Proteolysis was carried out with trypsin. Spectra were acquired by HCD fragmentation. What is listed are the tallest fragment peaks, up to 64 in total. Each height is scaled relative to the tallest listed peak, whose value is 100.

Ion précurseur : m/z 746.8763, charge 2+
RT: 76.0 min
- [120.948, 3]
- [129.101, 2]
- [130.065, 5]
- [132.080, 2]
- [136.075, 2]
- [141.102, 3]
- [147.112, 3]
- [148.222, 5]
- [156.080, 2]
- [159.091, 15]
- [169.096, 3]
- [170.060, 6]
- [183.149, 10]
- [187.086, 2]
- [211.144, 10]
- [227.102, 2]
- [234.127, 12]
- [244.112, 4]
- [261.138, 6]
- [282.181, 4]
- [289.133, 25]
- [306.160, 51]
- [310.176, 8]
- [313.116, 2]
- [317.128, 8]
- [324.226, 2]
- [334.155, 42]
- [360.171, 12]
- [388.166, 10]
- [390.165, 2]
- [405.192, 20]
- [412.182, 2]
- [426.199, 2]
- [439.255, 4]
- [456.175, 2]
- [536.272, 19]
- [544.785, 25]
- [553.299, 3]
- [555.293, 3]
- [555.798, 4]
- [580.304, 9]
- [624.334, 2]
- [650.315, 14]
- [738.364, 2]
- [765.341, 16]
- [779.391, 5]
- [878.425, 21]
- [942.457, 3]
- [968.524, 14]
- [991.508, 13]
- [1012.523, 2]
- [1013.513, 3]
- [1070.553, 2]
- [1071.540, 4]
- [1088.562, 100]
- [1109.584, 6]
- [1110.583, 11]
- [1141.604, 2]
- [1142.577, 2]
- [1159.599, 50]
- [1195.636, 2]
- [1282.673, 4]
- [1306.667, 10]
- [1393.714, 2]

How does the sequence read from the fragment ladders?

Precursor neutral mass is 1491.738 Da (m/z 746.8763, charge state 2+).

y ladder from the C-terminus, baseline water + proton = 19.018:
y1 147.112: +128.094 = K
y2 310.176: +163.064 = Y
y4 536.272: +226.096 = a gap that may be E + P (this step gives no order)
y5 650.315: +114.043 = N
y6 765.341: +115.026 = D
y7 878.425: +113.084 = L/I
y8 991.508: +113.083 = L/I
y9 1088.562: +97.054 = P
y10 1159.599: +71.037 = A
y11 1306.667: +147.068 = F
Mass difference, last y ion to MH+: 186.08 = W

b ladder, starting at 1.007 for a proton, read from the N-terminus:
b2 334.155: +333.148 = a gap that may be F + W (this step gives no order)
b3 405.192: +71.037 = A

Sequence with mass gaps: WFAPLLDN[226.096]YK. Read L as L or I.

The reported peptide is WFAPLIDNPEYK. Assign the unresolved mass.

PE accounts for the 226.096 gap (calc. 226.095).
Its calculated mass is 1491.740 Da, and the precursor gives 1491.738.

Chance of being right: 0.99
Peak labels: 129.101: y1-H2O; 136.075: immonium Y; 141.102: internal AP-CO; 147.112: y1; 159.091: immonium W; 169.096: internal AP; 183.149: internal PL-CO; 211.144: internal PL; 227.102: internal PE; 282.181: internal APL; 306.160: a2; 310.176: y2; 324.226: internal PLI; 334.155: b2; 390.165: internal PEY; 405.192: b3; 439.255: internal PLID; 456.175: internal DNPE; 536.272: y4; 544.785: y9^2; 553.299: internal PLIDN; 580.304: y10^2; 650.315: y5; 738.364: p-NH3^2; 765.341: y6; 878.425: y7; 991.508: y8; 1070.553: y9-H2O; 1071.540: y9-NH3; 1088.562: y9; 1142.577: y10-NH3; 1159.599: y10; 1306.667: y11